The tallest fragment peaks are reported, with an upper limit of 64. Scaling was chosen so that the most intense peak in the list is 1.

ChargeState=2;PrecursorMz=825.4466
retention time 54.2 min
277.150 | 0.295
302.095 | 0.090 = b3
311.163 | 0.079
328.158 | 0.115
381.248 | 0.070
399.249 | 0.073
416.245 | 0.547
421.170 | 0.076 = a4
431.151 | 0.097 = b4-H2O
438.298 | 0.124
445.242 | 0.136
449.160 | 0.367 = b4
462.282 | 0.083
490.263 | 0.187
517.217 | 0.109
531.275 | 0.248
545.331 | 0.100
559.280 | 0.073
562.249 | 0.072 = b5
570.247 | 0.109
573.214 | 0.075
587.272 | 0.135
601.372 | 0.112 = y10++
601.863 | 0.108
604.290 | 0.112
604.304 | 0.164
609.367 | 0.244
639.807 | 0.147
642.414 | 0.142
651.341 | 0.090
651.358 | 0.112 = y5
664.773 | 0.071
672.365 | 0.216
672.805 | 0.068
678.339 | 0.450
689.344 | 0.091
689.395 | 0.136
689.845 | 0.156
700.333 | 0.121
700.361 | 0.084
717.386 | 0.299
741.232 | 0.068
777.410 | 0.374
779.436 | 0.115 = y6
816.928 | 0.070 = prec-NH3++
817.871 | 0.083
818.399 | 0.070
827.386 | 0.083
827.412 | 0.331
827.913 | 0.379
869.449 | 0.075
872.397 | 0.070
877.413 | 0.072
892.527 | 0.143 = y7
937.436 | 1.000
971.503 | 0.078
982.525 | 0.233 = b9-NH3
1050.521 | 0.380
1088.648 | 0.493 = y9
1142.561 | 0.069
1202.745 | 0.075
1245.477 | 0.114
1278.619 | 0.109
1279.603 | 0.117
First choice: DDAFLPVLKPHLER (0.75)
Measured neutral mass: 1648.879 Da

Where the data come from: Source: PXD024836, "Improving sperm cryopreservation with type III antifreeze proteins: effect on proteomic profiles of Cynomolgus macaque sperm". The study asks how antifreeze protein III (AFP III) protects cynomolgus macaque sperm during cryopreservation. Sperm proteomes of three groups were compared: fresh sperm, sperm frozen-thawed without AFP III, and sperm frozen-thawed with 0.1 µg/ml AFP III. Conditions of this sample: organism: Macaca fascicularis; material: sperm. Digested with trypsin. Measurements were performed with timsTOF Pro as the instrument.